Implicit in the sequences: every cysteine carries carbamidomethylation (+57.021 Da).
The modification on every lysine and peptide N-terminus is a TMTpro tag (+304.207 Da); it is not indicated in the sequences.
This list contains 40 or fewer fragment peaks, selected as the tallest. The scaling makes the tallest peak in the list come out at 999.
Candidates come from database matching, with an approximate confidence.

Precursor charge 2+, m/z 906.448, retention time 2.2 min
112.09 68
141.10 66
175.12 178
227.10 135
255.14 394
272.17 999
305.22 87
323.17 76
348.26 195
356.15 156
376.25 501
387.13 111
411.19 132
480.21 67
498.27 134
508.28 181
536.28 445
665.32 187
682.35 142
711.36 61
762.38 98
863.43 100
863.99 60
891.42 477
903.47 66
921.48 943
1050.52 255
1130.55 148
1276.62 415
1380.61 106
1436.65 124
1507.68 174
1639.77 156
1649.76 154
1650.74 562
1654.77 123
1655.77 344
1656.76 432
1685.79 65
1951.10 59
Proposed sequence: ACPEEPAAPSPEPR (confidence 99%)
Modifications: only the fixed ones | Chemical formula: C71[13C]7H123N19[15N]2O26S | Bond coverage: 8 of 13 | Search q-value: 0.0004 | Organism: Homo sapiens
Labelled peaks: y1+ at 175.12, y2+ at 272.17, y4+ at 498.27, y6+ at 682.35, y9+ at 921.48, y10+ at 1050.52, y12+ at 1276.62, y13+ at 1436.65, b1+ at 376.25, b2+ at 536.28, b4+ at 762.38, b5+ at 891.42, b8+ at 1130.55, y2-NH3+ at 255.14, y6-NH3+ at 665.32, y9-H2O+ at 903.47, a1+ at 348.26, a2+ at 508.28, a5+ at 863.43, PE internal at 227.10, PEE internal at 356.15, PSPE internal at 411.19, R-NH3 immonium at 112.09, whole tag at 305.22

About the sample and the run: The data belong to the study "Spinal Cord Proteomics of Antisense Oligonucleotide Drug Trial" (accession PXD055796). The specimen is from Homo sapiens. Post-mortem spinal cord tissue from C9orf72 ALS patients treated with the antisense oligonucleotide BIIB078, untreated C9orf72 ALS cases and controls was profiled by global proteomics to assess target engagement and proteome changes. Samples were TMT-multiplexed in two batches, each fractionated offline by high-pH reversed-phase chromatography. Recorded for this sample: run type: fraction series; material: spinal cord tissue; extract: high-pH reversed-phase peptide fraction; fraction: 28. The digestion used trypsin. How were the spectra acquired? On Orbitrap Astral, using HCD.